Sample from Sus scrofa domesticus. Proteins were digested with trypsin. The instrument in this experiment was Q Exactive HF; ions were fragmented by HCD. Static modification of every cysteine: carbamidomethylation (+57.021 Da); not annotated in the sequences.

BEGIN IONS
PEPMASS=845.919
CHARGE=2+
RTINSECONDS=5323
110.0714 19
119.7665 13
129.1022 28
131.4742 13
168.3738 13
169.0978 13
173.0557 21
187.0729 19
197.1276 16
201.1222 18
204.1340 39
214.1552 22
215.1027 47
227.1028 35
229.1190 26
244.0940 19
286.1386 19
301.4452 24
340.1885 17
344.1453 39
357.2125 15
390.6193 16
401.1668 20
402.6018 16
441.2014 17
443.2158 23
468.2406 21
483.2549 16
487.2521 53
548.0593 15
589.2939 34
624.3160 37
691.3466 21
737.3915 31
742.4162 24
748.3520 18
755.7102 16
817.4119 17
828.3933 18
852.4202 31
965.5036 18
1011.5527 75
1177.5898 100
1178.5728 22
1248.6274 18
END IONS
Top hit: VDIDAPDIDIHGPEGK
How sure: almost certain
Calculated monoisotopic mass: 1689.8210 Da
Cleavages seen: 9 of 15
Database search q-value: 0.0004
Neutral mass: 1689.823 Da
Order not fixed by the main ion series: V1-D2, I3-D4, P6-D7, G12-E14, G15-K16
Identified fragments: 110.0714 (immonium H); 129.1022 (y1-H2O); 169.0978 (AP internal); 187.0729 (DA internal); 201.1222 (DI-CO internal); 204.1340 (y2); 215.1027 (b2); 227.1028 (PE internal); 229.1190 (DI internal); 344.1453 (DID internal); 441.2014 (PDID internal); 443.2158 (b4); 483.2549 (y9++); 487.2521 (y5); 589.2939 (y11++); 624.3160 (y6); 737.3915 (y7); 852.4202 (y8); 965.5036 (y9); 1177.5898 (y11); 1248.6274 (y12)